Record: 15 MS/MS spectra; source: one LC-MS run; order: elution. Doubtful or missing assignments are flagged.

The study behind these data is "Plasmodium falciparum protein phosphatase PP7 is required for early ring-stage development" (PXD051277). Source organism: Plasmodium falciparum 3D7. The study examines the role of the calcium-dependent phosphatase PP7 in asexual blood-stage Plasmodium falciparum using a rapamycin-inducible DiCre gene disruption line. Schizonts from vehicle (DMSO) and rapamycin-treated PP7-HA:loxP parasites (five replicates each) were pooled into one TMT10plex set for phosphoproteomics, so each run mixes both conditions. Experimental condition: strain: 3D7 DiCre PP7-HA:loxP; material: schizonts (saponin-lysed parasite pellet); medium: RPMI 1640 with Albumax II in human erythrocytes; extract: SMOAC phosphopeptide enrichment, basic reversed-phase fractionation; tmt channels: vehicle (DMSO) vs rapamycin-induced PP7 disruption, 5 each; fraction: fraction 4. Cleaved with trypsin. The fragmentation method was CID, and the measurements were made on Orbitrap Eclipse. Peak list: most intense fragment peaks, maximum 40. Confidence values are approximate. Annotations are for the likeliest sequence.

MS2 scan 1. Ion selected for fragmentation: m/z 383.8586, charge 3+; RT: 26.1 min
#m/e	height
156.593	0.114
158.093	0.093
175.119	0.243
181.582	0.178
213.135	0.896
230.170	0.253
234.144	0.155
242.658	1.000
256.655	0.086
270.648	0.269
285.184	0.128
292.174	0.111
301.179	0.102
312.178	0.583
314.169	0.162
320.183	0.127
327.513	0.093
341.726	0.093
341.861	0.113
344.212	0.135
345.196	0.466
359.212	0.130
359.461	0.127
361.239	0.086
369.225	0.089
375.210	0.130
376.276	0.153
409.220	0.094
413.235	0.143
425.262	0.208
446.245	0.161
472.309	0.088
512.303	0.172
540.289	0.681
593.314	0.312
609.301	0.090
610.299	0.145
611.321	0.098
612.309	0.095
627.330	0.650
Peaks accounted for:
ion	m/z
y1	175.119
y2	312.178
y2++	156.593
y3	425.262
y3++	213.135
y4	540.289
y4++	270.648
y5++	320.183
b1	344.212
y1-NH3	158.093
b2-H3PO4	413.235
b3-H3PO4	512.303
b4-H3PO4	627.330
cleaved tag	230.170
Possible sequences:
1) (+229.16)-NS(+79.97)VDLHR (0.99)
PTMs: a TMT 6/10/11-plex tag on the N-terminus and phosphorylation on S2 | Error: -0.2 ppm | Bonds covered: 6 of 6 | Protein match: Ubiquitin-like protein, putative (PF3D7_0922100, Q8I2T2)

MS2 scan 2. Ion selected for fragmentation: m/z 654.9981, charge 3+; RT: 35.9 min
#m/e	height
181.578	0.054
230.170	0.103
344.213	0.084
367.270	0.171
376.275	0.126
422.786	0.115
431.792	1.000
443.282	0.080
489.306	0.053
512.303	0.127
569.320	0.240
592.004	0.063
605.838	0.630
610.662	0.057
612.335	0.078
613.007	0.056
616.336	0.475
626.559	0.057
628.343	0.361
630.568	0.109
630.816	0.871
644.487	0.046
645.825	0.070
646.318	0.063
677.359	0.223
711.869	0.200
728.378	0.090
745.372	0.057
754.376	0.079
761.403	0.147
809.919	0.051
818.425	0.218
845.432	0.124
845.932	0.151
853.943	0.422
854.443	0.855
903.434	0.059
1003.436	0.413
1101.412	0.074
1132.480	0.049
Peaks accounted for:
ion	m/z
y1	376.275
y2++	367.270
y3++	431.792
y4++	489.306
y5++	569.320
y7++	677.359
b1	344.213
b2	443.282
b7	1101.412
y3-H2O++	422.786
y8-H3PO4++	711.869
y9-H3PO4++	761.403
b3-H3PO4	512.303
b5-H3PO4	728.378
b7-H3PO4	1003.436
b8-H3PO4	1132.480
b9-H3PO4++	745.372
cleaved tag	230.170
Possible sequences:
1) (+229.16)-NVS(+79.97)SEC(+57.02)DEK(+229.16)K(+229.16) (0.98)
PTMs: a TMT 6/10/11-plex tag on the N-terminus, phosphorylation on S3, carbamidomethylation on C6, a TMT 6/10/11-plex tag on K9 and a TMT 6/10/11-plex tag on K10 | Error: -0.7 ppm | Bonds covered: 8 of 9 | Protein match: Uncharacterized protein (PF3D7_1228400, Q8I5D4)

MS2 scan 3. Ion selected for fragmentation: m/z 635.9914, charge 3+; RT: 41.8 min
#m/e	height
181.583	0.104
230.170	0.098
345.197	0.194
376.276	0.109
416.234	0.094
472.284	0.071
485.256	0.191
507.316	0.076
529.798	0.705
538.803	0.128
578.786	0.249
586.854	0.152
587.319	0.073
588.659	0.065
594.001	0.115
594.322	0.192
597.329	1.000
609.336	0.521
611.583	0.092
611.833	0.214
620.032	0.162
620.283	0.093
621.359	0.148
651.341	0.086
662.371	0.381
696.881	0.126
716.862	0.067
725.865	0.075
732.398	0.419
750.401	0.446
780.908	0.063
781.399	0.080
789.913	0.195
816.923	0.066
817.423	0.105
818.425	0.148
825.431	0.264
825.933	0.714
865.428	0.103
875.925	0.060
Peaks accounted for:
ion	m/z
y1	376.276
y2	507.316
y3	621.359
y4	750.401
y5	865.428
y7++	662.371
b1	345.197
b2	416.234
b6++	578.786
y4-H2O	732.398
y8-H3PO4++	696.881
b3-H3PO4	485.256
b5-H3PO4++	472.284
b6-H3PO4++	529.798
b7-H3PO4++	594.322
b8-H3PO4++	651.341
b9-H3PO4++	716.862
cleaved tag	230.170
Possible sequences:
1) (+229.16)-DAS(+79.97)TK(+229.16)DENMK(+229.16) (0.98)
PTMs: a TMT 6/10/11-plex tag on the N-terminus, phosphorylation on S3, a TMT 6/10/11-plex tag on K5 and a TMT 6/10/11-plex tag on K10 | Error: +0.0 ppm | Bonds covered: 8 of 9 | Protein match: Kelch domain-containing protein, putative (PF3D7_1468100, Q8IKF6)

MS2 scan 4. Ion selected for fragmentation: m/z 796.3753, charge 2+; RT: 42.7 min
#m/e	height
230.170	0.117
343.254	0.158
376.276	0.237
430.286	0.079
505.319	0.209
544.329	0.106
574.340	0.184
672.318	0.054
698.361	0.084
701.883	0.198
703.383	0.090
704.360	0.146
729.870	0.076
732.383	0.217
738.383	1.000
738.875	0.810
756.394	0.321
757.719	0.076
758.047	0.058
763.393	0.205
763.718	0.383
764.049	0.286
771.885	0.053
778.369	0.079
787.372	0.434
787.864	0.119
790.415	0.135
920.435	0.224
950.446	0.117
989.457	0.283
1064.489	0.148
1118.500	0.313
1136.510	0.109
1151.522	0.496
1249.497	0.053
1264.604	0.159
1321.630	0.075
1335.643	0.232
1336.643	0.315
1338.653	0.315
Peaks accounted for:
ion	m/z
y1	376.276
y2	505.319
y3	672.318
y8	1249.497
b1	343.254
b2	430.286
b3	544.329
b4	704.360
b6	920.435
y3-H3PO4	574.340
y4-H3PO4	703.383
y5-H3PO4	790.415
y6-H3PO4	950.446
y7-H3PO4	1064.489
y8-H3PO4	1151.522
b7-H3PO4	989.457
b8-H3PO4	1118.500
p-H2O++	787.372
p-NH3++	787.864
cleaved tag	230.170
Possible sequences:
1) (+229.16)-LSNC(+57.02)SES(+79.97)EK(+229.16) (0.99)
PTMs: a TMT 6/10/11-plex tag on the N-terminus, carbamidomethylation on C4, phosphorylation on S7 and a TMT 6/10/11-plex tag on K9 | Error: -0.4 ppm | Bonds covered: 7 of 8 | Protein match: Rab GTPase activator, putative (PF3D7_1467900, Q8IKF8)

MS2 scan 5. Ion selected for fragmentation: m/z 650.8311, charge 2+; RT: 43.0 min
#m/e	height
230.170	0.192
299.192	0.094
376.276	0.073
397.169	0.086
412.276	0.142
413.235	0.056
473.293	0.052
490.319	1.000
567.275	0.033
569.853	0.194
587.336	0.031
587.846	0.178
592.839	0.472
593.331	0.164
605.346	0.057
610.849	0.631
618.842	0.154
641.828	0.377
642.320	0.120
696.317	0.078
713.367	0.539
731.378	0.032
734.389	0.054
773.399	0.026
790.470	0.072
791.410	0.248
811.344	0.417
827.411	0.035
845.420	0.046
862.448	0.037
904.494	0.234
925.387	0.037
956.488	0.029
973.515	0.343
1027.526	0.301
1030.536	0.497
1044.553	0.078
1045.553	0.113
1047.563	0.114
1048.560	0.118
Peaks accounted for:
ion	m/z
y1	376.276
y2	490.319
y3	605.346
y4	734.389
y5	791.410
y6	904.494
b1	397.169
b3	567.275
b4	696.317
b5	811.344
b6	925.387
y2-NH3	473.293
y3-H2O	587.336
y5-H2O	773.399
b2-H3PO4	412.276
b5-H3PO4	713.367
b6-H3PO4	827.411
p-H2O++	641.828
p-NH3++	642.320
cleaved tag	230.170
Possible sequences:
1) (+229.16)-S(+79.97)LGEDNK(+229.16) (0.99)
PTMs: a TMT 6/10/11-plex tag on the N-terminus, phosphorylation on S1 and a TMT 6/10/11-plex tag on K7 | Error: -0.1 ppm | Bonds covered: 6 of 6 | Protein match: RNA-binding protein musashi, putative (PF3D7_0916700, Q8I2Y5)

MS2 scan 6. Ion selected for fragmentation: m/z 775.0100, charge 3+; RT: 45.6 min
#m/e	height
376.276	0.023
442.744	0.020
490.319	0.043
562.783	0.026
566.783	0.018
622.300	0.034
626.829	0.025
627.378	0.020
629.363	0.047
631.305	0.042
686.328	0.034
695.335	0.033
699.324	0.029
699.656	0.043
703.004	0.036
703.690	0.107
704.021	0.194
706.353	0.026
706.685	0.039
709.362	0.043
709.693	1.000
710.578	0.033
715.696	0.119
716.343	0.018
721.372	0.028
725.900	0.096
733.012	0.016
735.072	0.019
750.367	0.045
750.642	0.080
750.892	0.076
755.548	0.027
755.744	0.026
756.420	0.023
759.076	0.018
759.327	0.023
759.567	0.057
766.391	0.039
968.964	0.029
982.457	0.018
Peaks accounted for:
ion	m/z
y1	376.276
y2	490.319
y3	627.378
y4	756.420
y7++	566.783
y8++	631.305
y8-H2O++	622.300
Possible sequences:
1) (+229.16)-NRIS(+79.97)S(+79.97)DEFNDEHNK(+229.16) (0.90)
PTMs: a TMT 6/10/11-plex tag on the N-terminus, phosphorylation on S4, phosphorylation on S5 and a TMT 6/10/11-plex tag on K14 | Error: -0.1 ppm | Bonds covered: 6 of 13 | Protein match: AP2 domain transcription factor, putative (PF3D7_0613800, C6KSY0)

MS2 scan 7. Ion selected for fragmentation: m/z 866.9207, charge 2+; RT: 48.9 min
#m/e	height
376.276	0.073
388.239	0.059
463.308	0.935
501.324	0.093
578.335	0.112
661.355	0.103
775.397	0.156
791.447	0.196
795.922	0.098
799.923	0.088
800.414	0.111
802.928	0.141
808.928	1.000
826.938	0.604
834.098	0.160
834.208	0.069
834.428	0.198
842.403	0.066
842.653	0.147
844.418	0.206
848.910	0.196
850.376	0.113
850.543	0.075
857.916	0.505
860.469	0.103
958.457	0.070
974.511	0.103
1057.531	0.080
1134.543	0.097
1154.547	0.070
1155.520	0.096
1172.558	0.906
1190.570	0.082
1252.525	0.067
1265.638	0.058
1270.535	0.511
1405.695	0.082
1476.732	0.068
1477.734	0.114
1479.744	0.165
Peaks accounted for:
ion	m/z
y1	376.276
y2	463.308
y3	578.335
y5	791.447
b2	388.239
b3	501.324
b4	661.355
b5	775.397
b9	1270.535
y6-H3PO4	860.469
y7-H3PO4	974.511
y8-H3PO4	1134.543
b6-H3PO4	844.418
b8-H3PO4	1057.531
b9-H3PO4	1172.558
b9-H2O	1252.525
p-H2O++	857.916
Possible sequences:
1) (+229.16)-GTLC(+57.02)NS(+79.97)NVDSK(+229.16) (0.99)
PTMs: a TMT 6/10/11-plex tag on the N-terminus, carbamidomethylation on C4, phosphorylation on S6 and a TMT 6/10/11-plex tag on K11 | Error: +0.0 ppm | Bonds covered: 8 of 10 | Protein match: nicotinate phosphoribosyltransferase (PF3D7_0629100, C6KTC6)

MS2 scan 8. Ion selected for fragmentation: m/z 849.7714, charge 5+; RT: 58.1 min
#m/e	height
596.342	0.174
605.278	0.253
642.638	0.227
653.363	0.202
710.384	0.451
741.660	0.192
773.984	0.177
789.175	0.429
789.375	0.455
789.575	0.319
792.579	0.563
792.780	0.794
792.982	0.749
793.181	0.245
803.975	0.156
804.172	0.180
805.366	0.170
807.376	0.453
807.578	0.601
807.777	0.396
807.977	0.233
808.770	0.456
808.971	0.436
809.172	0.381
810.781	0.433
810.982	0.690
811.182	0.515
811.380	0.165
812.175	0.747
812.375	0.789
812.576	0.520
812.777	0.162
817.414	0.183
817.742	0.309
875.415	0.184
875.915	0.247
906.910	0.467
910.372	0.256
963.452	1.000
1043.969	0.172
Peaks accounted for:
ion	m/z
y6++	596.342
y7++	653.363
y8++	710.384
y10++	875.415
y14+++	773.984
b14++	906.910
b15++	963.452
b15+++	642.638
b12-NH3++	805.366
y10++ isotope	875.915
Possible sequences:
1) (+229.16)-HIGDDDNVC(+57.02)RTNDAIC(+57.02)S(+79.97)NES(+79.97)YNNNNDDK(+229.16)K(+229.16) (0.55)

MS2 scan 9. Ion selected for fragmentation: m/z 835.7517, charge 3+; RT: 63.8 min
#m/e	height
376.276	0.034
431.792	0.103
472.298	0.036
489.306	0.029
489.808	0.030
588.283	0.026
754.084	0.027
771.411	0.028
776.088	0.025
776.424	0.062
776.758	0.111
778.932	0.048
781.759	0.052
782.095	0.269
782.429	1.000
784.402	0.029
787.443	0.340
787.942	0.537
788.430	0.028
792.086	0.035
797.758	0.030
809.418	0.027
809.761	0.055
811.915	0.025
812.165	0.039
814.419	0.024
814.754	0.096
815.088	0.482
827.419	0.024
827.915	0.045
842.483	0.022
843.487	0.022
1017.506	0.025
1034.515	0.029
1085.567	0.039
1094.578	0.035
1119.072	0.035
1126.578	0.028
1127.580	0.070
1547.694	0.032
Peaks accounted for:
ion	m/z
y1	376.276
y3++	431.792
y4++	489.306
b2	472.298
b5	842.483
b7	1085.567
y5-NH3	1127.580
p-CH4SO+++	814.419
y4++ isotope	489.808
b5 isotope	843.487
Possible sequences:
1) (+229.16)-IEIQENEM(+15.99)ES(+79.97)DK(+229.16)EK(+229.16) (0.90)
PTMs: a TMT 6/10/11-plex tag on the N-terminus, oxidation on M8, phosphorylation on S10, a TMT 6/10/11-plex tag on K12 and a TMT 6/10/11-plex tag on K14 | Error: +0.3 ppm | Bonds covered: 6 of 13 | Protein match: Uncharacterized protein PF07_0021 (PF07_0021, Q8IC19)

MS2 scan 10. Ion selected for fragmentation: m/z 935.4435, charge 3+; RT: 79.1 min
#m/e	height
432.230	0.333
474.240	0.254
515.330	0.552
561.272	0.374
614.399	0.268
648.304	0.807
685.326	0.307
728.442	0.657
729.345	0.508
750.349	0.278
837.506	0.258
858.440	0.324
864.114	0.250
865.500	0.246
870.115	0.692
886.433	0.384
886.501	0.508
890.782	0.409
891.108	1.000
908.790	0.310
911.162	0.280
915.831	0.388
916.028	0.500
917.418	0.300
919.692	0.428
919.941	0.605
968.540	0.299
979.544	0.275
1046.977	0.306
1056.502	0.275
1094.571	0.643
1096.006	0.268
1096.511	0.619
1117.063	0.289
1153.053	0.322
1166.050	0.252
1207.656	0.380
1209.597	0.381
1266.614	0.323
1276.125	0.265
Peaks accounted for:
ion	m/z
y4	515.330
y5	614.399
y6	728.442
y7	865.500
y8	979.544
y9	1094.571
y10	1207.656
b2	432.230
b3	561.272
b4	648.304
b6	858.440
b8-H3PO4	1056.502
b18-H3PO4++	1096.006
b18-H3PO4++ isotope	1096.511
Possible sequences:
1) (+229.16)-SDESPLS(+79.97)EQNAEIDNHNVLINR with an M+1 precursor (0.90)
PTMs: a TMT 6/10/11-plex tag on the N-terminus and phosphorylation on S7 | Bonds covered: 11 of 21

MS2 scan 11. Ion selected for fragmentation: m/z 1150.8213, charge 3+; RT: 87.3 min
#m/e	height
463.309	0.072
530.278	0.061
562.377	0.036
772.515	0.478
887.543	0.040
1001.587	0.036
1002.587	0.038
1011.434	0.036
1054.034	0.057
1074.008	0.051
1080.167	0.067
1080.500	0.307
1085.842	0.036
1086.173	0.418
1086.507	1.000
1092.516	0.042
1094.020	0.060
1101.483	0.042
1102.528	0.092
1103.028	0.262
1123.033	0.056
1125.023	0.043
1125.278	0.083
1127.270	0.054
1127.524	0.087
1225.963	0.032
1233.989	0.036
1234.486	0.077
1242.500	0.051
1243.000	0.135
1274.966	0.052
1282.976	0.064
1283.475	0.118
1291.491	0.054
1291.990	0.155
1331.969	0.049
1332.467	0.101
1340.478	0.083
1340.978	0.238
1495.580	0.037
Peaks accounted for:
ion	m/z
y2	463.309
y3	562.377
y5	772.515
y6	887.543
y7	1001.587
b3	530.278
y7 isotope	1002.587
Possible sequences:
1) (+229.16)-NADS(+79.97)S(+79.97)NNDVC(+57.02)HDQNNNNFNDPLVSK(+229.16) (0.90)
PTMs: a TMT 6/10/11-plex tag on the N-terminus, phosphorylation on S4, phosphorylation on S5, carbamidomethylation on C10 and a TMT 6/10/11-plex tag on K25 | Error: +1.0 ppm | Bonds covered: 6 of 24 | Protein match: Uncharacterized protein (PF3D7_1142300, Q8IHU2)

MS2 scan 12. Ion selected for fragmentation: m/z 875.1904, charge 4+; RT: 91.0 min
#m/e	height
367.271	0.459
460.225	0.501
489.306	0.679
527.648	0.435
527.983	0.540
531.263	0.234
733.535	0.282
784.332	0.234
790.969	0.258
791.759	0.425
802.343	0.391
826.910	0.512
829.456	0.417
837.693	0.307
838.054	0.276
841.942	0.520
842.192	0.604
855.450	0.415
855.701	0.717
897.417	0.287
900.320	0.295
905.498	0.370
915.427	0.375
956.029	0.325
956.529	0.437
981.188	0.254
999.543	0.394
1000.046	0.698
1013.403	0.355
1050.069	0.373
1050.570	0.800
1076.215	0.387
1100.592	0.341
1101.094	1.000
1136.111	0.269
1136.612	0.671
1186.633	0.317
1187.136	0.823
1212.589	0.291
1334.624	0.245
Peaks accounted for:
ion	m/z
y2	733.535
y2++	367.271
y4++	489.306
y7++	790.969
y7+++	527.648
y9++	905.498
y10++	956.029
y11++	999.543
y12++	1050.069
y13++	1100.592
y14++	1136.111
y15++	1186.633
b2	460.225
b3	531.263
b6	900.320
b7	1013.403
b6-H3PO4	802.343
b7-H3PO4	915.427
y7+++ isotope	527.983
y10++ isotope	956.529
y11++ isotope	1000.046
y12++ isotope	1050.570
y14++ isotope	1136.612
y15++ isotope	1187.136
Possible sequences:
1) (+229.16)-DDAS(+79.97)SDILTATTSTNDMK(+229.16)DEDK(+229.16)K(+229.16) (0.60)
2) (+229.16)-DDASS(+79.97)DILTATTSTNDMK(+229.16)DEDK(+229.16)K(+229.16) (0.40)
Protein match: protein-serine/threonine phosphatase (PF3D7_1138500, Q8IHY0)

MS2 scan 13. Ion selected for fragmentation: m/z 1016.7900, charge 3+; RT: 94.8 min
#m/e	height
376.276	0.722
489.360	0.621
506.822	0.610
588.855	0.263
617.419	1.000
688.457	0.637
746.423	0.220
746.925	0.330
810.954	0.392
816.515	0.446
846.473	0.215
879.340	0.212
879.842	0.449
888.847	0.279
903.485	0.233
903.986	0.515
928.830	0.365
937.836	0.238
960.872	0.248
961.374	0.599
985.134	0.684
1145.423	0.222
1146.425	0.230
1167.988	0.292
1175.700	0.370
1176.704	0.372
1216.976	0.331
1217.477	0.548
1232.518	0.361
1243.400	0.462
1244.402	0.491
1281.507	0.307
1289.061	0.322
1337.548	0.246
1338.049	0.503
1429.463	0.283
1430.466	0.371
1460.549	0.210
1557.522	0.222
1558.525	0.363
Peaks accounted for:
ion	m/z
y1	376.276
y2	489.360
y4	617.419
y5	688.457
y6	816.515
y8++	506.822
y9	1175.700
y12++	746.423
y16++	903.485
b9	1243.400
b11	1429.463
b13	1557.522
b9-H3PO4	1145.423
y12++ isotope	746.925
b9-H3PO4 isotope	1146.425
y9 isotope	1176.704
b9 isotope	1244.402
b11 isotope	1430.466
b13 isotope	1558.525
Possible sequences:
1) (+42.01)-S(+79.97)DHEM(+15.99)YDNIDAGASQTYPVQAGAIK(+229.16) (0.60)
2) (+42.01)-SDHEM(+15.99)Y(+79.97)DNIDAGASQTYPVQAGAIK(+229.16) (0.30)
Protein match: Eukaryotic translation initiation factor 5A (PF3D7_1204300, Q8I603)

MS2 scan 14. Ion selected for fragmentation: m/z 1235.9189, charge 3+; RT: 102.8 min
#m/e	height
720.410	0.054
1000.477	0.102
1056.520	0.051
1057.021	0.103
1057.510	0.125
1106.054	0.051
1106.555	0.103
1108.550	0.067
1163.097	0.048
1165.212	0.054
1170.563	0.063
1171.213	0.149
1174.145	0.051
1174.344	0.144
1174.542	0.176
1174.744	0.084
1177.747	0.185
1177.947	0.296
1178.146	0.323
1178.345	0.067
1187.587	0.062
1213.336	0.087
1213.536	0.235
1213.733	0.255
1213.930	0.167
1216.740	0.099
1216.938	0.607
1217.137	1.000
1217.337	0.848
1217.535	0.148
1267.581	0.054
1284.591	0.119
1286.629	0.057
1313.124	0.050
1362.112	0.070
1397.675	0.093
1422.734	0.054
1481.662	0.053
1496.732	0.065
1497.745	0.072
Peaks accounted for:
ion	m/z
b16++	1056.520
b17++	1106.054
y9-H3PO4	1284.591
y10-H3PO4	1397.675
y11-H3PO4	1496.732
b16++ isotope	1057.021
b17++ isotope	1106.555
y11-H3PO4 isotope	1497.745
Possible sequences:
1) (+229.16)-HNNIYNNSVQNNIDEIVIDS(+79.97)DEDEHVK(+229.16) (0.60)

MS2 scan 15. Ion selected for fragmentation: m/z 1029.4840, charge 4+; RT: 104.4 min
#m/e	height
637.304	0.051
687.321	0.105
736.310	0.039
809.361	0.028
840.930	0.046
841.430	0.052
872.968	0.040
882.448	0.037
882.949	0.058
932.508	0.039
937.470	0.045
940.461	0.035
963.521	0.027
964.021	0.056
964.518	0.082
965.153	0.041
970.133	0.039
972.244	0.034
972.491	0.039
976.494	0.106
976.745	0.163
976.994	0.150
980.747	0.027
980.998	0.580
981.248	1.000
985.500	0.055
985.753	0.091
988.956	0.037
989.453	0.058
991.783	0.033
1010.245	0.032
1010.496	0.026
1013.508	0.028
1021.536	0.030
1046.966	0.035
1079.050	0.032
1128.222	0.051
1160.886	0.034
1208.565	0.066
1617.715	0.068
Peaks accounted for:
ion	m/z
b3	637.304
b8	1208.565
b10++	840.930
b12++	988.956
y12-H3PO4++	963.521
b11-H3PO4++	882.448
b10++ isotope	841.430
b11-H3PO4++ isotope	882.949
y12-H3PO4++ isotope	964.021
y12-H3PO4++ 2nd isotope	964.518
b12++ isotope	989.453
Possible sequences:
1) (+229.16)-YEDTINQDK(+229.16)DT(+79.97)DDISFK(+229.16)EFEQS(+79.97)NEK(+229.16) (0.60)
2) (+229.16)-YEDTINQDK(+229.16)DT(+79.97)DDIS(+79.97)FK(+229.16)EFEQSNEK(+229.16) (0.15)
3) (+229.16)-YEDTINQDK(+229.16)DTDDIS(+79.97)FK(+229.16)EFEQS(+79.97)NEK(+229.16) (0.05)
Protein match: Protein CINCH (PF3D7_0407800, Q9U0K8)